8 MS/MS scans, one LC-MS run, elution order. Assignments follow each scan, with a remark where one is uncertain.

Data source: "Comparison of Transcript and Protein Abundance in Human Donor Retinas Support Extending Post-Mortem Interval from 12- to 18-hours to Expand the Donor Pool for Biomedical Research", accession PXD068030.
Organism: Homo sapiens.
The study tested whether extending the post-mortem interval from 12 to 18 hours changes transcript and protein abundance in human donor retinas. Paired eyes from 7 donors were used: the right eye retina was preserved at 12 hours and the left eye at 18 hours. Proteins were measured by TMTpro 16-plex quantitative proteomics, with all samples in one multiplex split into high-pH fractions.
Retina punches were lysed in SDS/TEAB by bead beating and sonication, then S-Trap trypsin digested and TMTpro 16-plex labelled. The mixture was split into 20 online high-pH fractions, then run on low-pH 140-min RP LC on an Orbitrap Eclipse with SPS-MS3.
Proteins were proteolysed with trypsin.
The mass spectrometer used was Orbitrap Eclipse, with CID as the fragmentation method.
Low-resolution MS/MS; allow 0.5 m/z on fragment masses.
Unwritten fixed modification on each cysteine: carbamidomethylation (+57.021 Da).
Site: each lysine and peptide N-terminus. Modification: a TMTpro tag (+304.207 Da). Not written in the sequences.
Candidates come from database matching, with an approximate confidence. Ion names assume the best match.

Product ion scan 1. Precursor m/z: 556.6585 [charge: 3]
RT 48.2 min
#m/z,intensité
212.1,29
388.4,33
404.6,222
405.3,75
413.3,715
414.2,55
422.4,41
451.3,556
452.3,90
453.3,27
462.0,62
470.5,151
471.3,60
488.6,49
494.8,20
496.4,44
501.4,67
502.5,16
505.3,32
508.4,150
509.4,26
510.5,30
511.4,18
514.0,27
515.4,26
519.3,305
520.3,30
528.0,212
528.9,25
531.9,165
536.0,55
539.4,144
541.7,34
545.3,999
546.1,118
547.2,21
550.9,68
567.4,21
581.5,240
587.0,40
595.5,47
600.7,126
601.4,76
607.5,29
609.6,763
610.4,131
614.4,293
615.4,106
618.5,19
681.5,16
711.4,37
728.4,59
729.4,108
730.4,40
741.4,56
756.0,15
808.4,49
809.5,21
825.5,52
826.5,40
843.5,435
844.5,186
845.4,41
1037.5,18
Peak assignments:
mz,ion
413.3,y4^2
422.4,b5^2
451.3,y1
452.3,y1 iso1
470.5,y5^2
501.4,b2
502.5,b2 iso1
528.0,b7^2 or y6^2
609.6,b8^2
614.4,y2 or b3
728.4,y3
729.4,b4
730.4,b4 iso1
808.4,y4-17
809.5,y4-17 iso1
843.5,b5
844.5,b5 iso1
Assignment: PVIDNPNYK (prob. 0.99)
Modifications: only the fixed ones
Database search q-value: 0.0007

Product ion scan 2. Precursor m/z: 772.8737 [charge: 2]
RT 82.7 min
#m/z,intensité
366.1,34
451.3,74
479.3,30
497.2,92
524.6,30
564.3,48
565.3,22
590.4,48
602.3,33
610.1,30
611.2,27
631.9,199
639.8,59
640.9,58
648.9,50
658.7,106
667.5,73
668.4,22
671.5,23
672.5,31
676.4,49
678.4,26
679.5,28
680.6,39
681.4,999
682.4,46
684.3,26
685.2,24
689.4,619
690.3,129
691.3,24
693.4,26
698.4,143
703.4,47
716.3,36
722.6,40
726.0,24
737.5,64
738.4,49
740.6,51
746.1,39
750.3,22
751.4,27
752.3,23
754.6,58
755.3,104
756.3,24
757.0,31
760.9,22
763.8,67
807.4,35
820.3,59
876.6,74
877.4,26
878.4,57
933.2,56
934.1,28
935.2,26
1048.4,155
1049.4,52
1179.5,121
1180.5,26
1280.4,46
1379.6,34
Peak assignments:
mz,ion
366.1,y3
479.3,a2
497.2,y4
693.4,b3
763.8,parent-18^2
807.4,b4
878.4,b5
1048.4,b7
1049.4,b7 iso1
1179.5,b8
1180.5,b8 iso1
1379.6,b10
Assignment: DSWNAGIMTVM(+15.99) (prob. 0.90)
Modifications: oxidation on M11
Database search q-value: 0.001

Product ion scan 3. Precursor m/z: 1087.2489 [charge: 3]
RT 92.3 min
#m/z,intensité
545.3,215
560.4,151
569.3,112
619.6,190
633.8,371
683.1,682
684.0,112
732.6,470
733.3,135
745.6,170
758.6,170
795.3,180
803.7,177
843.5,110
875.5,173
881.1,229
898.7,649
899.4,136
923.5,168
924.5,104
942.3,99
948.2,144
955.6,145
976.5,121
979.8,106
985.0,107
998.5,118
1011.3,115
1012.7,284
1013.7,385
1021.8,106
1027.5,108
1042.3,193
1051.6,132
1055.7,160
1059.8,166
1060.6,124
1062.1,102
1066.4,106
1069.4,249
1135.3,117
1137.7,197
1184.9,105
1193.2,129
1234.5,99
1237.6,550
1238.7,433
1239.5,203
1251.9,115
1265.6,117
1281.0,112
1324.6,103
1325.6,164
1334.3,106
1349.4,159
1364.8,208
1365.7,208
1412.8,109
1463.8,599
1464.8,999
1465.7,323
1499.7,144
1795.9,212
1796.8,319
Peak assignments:
mz,ion
545.3,y4
683.1,b9^2
732.6,b10^2
795.3,b4
881.1,b13^2
898.7,y17^2
923.5,b5
955.6,y8
1012.7,y9
1062.1,y20^2
1137.7,b7
1238.7,y11
1239.5,y11 iso1
1265.6,b8
1325.6,y12
1349.4,b23-18^2
1364.8,b9
1365.7,b9 iso1
1412.8,y13
1463.8,b10
1499.7,y14
1796.8,y17
Assignment: DLYVQTLQVVPAESSSPQ(+0.98)GPLTVLQER (prob. 0.90)
Modifications: deamidation on Q18
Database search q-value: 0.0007

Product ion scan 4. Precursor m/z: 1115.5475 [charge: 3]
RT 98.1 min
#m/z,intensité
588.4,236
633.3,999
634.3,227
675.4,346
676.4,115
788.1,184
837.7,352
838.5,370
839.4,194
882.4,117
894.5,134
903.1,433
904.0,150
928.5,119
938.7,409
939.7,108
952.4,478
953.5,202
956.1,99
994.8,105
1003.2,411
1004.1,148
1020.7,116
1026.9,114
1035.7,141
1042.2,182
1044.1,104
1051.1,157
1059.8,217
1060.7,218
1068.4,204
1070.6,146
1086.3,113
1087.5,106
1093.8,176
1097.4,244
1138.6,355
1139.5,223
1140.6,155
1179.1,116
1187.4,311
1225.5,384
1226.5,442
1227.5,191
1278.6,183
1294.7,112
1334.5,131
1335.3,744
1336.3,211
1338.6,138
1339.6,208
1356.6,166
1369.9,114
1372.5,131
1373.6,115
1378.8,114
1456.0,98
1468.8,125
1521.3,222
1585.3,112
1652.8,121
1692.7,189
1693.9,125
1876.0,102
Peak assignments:
mz,ion
588.4,y6
633.3,b3
634.3,b3 iso1
675.4,y7
676.4,y7 iso1
838.5,y8
839.4,y8 iso1
903.1,b14^2
938.7,b15^2
952.4,y9
953.5,y9 iso1
1003.2,b16^2
1042.2,y19^2
1059.8,b17^2
1138.6,y10
1139.5,y10 iso1
1187.4,b19-18^2
1225.5,y11
1338.6,y12
1456.0,y27^2
1876.0,b15
Assignment: QTVPASDQEMNSVLAELSWNYSGDLGAR with an M+2 precursor (prob. 0.50); else QTVPASDQEMNSVLAELSWN(+0.98)YSGDLGAR with an M+1 precursor (prob. 0.20); else Q(+0.98)TVPASDQEMNSVLAELSWNYSGDLGAR with an M+1 precursor (prob. 0.10)

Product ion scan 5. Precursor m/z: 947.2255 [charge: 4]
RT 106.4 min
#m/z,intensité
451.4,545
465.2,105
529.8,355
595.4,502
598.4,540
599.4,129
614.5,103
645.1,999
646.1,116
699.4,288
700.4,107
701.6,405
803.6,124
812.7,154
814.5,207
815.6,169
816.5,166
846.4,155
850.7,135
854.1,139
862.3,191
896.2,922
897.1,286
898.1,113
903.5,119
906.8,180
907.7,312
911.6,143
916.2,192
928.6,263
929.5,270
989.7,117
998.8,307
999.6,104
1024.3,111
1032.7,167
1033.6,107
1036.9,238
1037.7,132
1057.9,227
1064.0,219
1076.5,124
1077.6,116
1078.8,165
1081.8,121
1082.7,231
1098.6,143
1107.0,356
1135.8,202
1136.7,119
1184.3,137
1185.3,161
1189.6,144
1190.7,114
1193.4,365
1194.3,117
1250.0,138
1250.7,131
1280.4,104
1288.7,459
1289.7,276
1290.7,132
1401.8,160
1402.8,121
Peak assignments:
mz,ion
451.4,y1
595.4,b8^2
598.4,y2
599.4,y2 iso1
614.5,y8^2
645.1,b9^2
699.4,y3
700.4,y3 iso1
701.6,b10^2
814.5,y4
846.4,b5
896.2,b13^2
928.6,y5
929.5,b6-18
998.8,y15^2
1032.7,b15^2
1076.5,b7
1078.8,y16^2
1098.6,y7
1135.8,y17^2
1189.6,b8
1190.7,b8 iso1
1193.4,y18^2
1280.4,b20^2
1288.7,b9
1289.7,b9 iso1
1401.8,b10
1402.8,b10 iso1
Assignment: SPEEVTELVLDNCLCVN(-17.03)GEIEGLNDTFK (prob. 0.65)

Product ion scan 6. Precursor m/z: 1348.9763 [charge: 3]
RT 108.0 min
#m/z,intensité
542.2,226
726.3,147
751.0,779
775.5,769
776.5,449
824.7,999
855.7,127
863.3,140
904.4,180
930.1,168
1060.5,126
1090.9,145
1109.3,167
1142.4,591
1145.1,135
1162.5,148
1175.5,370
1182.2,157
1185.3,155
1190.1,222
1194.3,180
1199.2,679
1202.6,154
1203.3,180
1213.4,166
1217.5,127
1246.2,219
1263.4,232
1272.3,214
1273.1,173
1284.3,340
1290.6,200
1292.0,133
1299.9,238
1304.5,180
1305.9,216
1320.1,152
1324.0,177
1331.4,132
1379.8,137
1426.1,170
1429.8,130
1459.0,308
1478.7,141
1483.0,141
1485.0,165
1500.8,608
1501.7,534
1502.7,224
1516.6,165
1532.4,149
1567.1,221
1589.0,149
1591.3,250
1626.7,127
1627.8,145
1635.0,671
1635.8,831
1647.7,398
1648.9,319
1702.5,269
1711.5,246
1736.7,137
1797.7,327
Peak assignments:
mz,ion
863.3,b5
904.4,y5
1060.5,b16^2
1142.4,b17^2
1175.5,y17^2 or b9-18
1263.4,b19-18^2
1272.3,b19^2
1304.5,y19^2
1426.1,y21^2
1591.3,y25^2
1635.0,b26^2
1797.7,b29^2
Assignment: VQTDDGSDAGWEEYFDYIFPEDAANQPN(+0.98)LK with an M+1 precursor (prob. 0.30); else VQTDDGSDAGWEEYFDYIFPEDAANQ(+0.98)PNLK with an M+1 precursor (prob. 0.20); else VQTDDGSDAGWEEYFDYIFPEDAANQPNLK with an M+2 precursor (prob. 0.20); else VQ(+0.98)TDDGSDAGWEEYFDYIFPEDAANQPNLK with an M+1 precursor (prob. 0.10)

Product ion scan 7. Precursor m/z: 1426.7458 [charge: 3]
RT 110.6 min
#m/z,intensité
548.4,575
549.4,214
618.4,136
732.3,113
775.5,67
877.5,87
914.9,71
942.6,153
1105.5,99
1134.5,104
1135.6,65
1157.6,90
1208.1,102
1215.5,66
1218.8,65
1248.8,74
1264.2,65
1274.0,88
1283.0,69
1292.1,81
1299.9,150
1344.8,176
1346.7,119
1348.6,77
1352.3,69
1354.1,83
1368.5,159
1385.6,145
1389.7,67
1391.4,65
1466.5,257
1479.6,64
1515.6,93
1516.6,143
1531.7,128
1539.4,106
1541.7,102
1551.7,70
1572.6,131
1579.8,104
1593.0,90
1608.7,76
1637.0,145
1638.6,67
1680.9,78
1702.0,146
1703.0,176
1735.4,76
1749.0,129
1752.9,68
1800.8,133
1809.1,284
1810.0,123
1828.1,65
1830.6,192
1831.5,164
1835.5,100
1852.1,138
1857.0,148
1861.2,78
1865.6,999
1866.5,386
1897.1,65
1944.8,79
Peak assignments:
mz,ion
548.4,y2
549.4,y2 iso1
618.4,b3
732.3,b4
775.5,y4
942.6,b6
1105.5,b7
1134.5,y7
1135.6,y7 iso1
1157.6,y18^2
1218.8,b8
1264.2,y20^2
1292.1,y33^3
1299.9,y21^2
1344.8,b23^2
1346.7,y9
1466.5,b25^2
1551.7,b11
1572.6,b27^2
1608.7,b12
1637.0,b28^2
1703.0,y12
1809.1,b31^2
1830.6,y31^2
1865.6,b32^2
Assignment: VVDNPIYLSDMGAALTGAESHELQDVLEETNIPK with an M+1 precursor (prob. 0.98)
Modifications: only the fixed ones
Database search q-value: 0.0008

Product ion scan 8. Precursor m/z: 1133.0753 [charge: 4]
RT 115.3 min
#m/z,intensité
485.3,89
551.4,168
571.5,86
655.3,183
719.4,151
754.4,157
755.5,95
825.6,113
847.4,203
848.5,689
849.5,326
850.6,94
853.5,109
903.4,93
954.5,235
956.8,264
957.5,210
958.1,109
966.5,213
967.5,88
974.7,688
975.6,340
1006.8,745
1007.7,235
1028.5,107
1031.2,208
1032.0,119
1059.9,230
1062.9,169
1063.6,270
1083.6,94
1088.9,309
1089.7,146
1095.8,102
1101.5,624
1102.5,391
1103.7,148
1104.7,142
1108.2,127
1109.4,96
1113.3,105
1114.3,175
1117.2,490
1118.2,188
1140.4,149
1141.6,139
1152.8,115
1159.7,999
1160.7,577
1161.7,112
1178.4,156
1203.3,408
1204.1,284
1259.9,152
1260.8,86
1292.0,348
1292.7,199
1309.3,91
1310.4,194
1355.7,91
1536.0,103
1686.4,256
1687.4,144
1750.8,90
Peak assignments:
mz,ion
485.3,y3
551.4,y9^2
719.4,b4
848.5,b5
849.5,b5 iso1
903.4,y7
974.7,y16^2
1006.8,b16^2
1028.5,b7-18
1031.2,y17^2
1088.9,y18^2
1101.5,y9
1102.5,y9 iso1
1108.2,y19-18^2
1117.2,y19^2
1140.4,b19-18^2
1152.8,y20^2
1159.7,b8
1160.7,b8 iso1
1203.3,y21^2
1259.9,y22^2
1292.0,b22^2
1309.3,y23^2
1355.7,b10
Assignment: VSDIEPTIPVTELDVVLTAGDIPVQYCAQPTN(+0.98)GM(+15.99)VYFR (prob. 0.80); else VSDIEPTIPVTELDVVLTAGDIPVQYCAQP(+15.99)TN(+0.98)GMVYFR (prob. 0.05)